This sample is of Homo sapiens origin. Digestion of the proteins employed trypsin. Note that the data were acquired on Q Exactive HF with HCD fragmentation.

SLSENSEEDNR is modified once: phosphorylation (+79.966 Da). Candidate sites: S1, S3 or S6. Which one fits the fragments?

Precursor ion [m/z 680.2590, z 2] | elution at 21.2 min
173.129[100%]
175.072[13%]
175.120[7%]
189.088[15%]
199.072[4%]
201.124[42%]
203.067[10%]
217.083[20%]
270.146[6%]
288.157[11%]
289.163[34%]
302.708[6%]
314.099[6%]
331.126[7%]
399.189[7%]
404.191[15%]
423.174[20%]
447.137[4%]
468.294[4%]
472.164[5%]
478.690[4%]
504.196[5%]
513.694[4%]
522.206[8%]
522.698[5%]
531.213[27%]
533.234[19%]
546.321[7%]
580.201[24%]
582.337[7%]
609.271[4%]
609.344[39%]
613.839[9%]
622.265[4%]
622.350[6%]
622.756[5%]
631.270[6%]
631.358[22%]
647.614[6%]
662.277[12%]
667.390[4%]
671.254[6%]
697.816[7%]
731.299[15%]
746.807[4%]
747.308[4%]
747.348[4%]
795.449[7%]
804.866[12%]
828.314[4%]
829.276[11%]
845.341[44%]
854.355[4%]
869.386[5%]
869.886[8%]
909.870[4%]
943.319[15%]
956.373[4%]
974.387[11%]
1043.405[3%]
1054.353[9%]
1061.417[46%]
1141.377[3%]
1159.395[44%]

SLSENS[Phospho]EEDNR, modified at S6. On the basis of b3 at 288.157, y6 at 829.276 and y7 at 943.319, the site that fits is S6, not S3. It is S6, and not S1, that fits b2 at 201.124, y9++ at 580.201 and y9 at 1159.395.

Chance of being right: 0.99
Labelled peaks:
m/z 175.120: y1
m/z 289.163: y2
m/z 404.191: y3
m/z 533.234: y4
m/z 662.277: y5
m/z 829.276: y6
m/z 943.319: y7
m/z 472.164: y7++
m/z 1159.395: y9
m/z 580.201: y9++
m/z 201.124: b2
m/z 288.157: b3
m/z 731.299: y6-H3PO4
m/z 845.341: y7-H3PO4
m/z 423.174: y7-H3PO4++
m/z 974.387: y8-H3PO4
m/z 1054.353: y8-H2O
m/z 1061.417: y9-H3PO4
m/z 1141.377: y9-H2O
m/z 531.213: y9-H3PO4++
m/z 270.146: b3-H2O
m/z 399.189: b4-H2O
m/z 173.129: a2
m/z 631.270: precursor-H3PO4++
m/z 671.254: precursor-H2O++
m/z 189.088: internal SE-CO
m/z 199.072: internal SE-H2O
m/z 217.083: internal SE
m/z 331.126: internal SEN